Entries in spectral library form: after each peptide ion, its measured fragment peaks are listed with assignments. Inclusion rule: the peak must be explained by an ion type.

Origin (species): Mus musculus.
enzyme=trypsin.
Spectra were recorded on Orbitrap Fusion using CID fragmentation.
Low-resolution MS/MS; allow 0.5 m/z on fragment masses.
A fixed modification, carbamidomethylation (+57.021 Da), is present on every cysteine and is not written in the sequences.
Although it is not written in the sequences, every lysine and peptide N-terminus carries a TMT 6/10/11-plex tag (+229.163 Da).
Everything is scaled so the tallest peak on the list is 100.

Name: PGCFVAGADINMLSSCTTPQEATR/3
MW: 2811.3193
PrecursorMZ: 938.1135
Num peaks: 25
701.5 100 y6
732.1 84 b12^2
788.5 27 b13^2
790.5 17 b5
802.5 31 y7
832.0 21 b14^2
861.6 16 b6
866.7 11 b15-H2O^2
903.6 21 y8
989.6 21 b8
1047.6 77 b18-H2O^2
1056.7 7 b18^2
1063.6 11 y9
1104.7 10 b9
1150.6 21 y10
1217.8 10 b10
1219.7 6 y11-H2O
1233.8 13 b21^2
1237.7 32 y11
1269.2 9 b22^2
1310.7 8 b23-H2O^2
1319.7 13 b23^2
1331.8 8 b11
1463.0 12 b12
1575.9 11 b13
Estimated probability: 99%